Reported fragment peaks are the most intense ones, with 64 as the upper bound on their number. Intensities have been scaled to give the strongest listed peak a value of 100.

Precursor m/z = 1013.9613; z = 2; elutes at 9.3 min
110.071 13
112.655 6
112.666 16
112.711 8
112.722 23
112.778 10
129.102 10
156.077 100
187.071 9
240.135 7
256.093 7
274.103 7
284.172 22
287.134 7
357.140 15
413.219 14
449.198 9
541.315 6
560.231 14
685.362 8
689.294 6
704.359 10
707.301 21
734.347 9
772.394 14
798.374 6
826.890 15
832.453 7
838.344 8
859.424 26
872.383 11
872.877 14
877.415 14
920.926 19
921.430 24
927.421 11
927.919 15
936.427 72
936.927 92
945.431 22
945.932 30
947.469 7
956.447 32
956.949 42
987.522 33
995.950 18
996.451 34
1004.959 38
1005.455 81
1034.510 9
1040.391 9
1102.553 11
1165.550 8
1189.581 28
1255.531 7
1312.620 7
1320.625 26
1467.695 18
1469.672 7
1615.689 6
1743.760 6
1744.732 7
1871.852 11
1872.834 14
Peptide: DASTGQFMSDKSSGSKEKH - very strong, 99%
Chemical formula: C82H131N25O33S
Calculated monoisotopic mass: 2025.9062 Da
Mass error: +0.9 ppm
Cleavages seen: 17 of 18
Species: Akkermansia muciniphila
Neutral mass: 2025.908 Da
Order taken from the database: G14-S15
Fragment ions:
156.077 → y1
936.927 → b18(2+)+i
1005.455 → precursor-NH3(2+)
936.427 → b18(2+)
956.949 → y18(2+)+i
1004.959 → precursor-H2O(2+)
987.522 → y9
956.447 → y18(2+)
1189.581 → y11
1320.625 → y12
859.424 → y8
921.430 → y17(2+)+i
284.172 → y2
707.301 → b7
920.926 → y17(2+)
1467.695 → y13
357.140 → b4-H2O
826.890 → y15(2+)
927.919 → b18-NH3(2+)
560.231 → b6
413.219 → y3
772.394 → y7
877.415 → y16(2+)
110.071 → imm. H
872.383 → b17(2+)
1871.852 → b18
927.421 → b18-H2O(2+)
1102.553 → y10
187.071 → b2
1040.391 → b10
734.347 → y13(2+)
685.362 → y6
838.344 → b8
256.093 → b3-H2O
287.134 → int(TGQ)
1255.531 → b12
274.103 → b3
541.315 → y4
689.294 → b7-H2O
1743.760 → b17
798.374 → y14(2+)

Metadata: Organism of origin: Akkermansia muciniphila ATCC BAA-835. Experimental condition: strain: MucT (ATCC BAA-835); material: cells; medium: basal medium; treatment: vehicle control; time: 12 h. Digestion: trypsin. Measured on Orbitrap Exploris 480 (HCD).